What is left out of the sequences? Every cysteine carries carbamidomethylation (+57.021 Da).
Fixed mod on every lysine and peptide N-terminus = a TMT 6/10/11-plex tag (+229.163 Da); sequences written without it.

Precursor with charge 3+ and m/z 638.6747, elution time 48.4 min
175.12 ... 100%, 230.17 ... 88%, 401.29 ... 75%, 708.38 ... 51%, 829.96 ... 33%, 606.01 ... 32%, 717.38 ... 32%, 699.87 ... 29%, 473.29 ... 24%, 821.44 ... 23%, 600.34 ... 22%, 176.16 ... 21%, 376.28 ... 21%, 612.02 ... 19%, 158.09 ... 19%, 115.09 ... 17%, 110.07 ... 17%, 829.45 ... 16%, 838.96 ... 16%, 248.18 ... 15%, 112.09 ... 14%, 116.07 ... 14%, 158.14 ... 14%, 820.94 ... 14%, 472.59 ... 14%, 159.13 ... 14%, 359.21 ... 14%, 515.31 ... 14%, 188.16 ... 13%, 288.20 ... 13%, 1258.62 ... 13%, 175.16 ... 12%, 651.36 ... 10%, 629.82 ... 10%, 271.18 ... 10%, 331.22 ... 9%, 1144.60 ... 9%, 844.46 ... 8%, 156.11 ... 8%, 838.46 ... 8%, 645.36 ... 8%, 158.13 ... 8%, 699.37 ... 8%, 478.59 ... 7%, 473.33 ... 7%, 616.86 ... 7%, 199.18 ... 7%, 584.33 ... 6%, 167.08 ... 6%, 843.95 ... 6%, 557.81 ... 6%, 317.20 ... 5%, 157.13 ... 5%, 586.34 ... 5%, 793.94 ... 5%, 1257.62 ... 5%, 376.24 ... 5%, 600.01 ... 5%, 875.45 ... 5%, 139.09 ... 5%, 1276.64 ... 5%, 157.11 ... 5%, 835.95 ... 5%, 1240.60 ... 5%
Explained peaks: 112.09 (Imm-R-NH3), 157.11 (y1-H2O), 158.09 (y1-NH3), 175.12 (y1), 230.17 (cleaved tag), 271.18 (y2-NH3), 288.20 (y2), 331.22 (a1), 359.21 (b1), 401.29 (y3), 515.31 (b2), 584.33 (b3-H3PO4), 586.34 (b6-H3PO4++), 606.01 (p-H3PO4+++), 616.86 (y8++), 645.36 (y5), 651.36 (y9-H3PO4++), 708.38 (b8-H3PO4++), 875.45 (y7)
Proposed peptides:
#1 ERS[Phospho]KTEEDILR, 0.99
Theoretical neutral mass: 1913.0025 Da
Mass error: -0.1 ppm
Bond coverage: 8 of 10
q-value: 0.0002
Protein match: AP-1 complex-associated regulatory protein (AP1AR, Q63HQ0)
Residues: 224-234
Organism: Homo sapiens
Neutral mass: 1913.002 Da
Order not fixed by the main ion series: T5-E6, E7-D8

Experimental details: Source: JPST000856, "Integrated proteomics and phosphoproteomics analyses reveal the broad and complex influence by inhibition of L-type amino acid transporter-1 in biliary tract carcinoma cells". Sample source (organism): Homo sapiens. The sample: strain: KKU-100; material: biliary tract cancer cells; extract: IMAC phosphopeptide enrichment. For digestion, trypsin was used. The mass spectrometer used for acquisition was Q Exactive.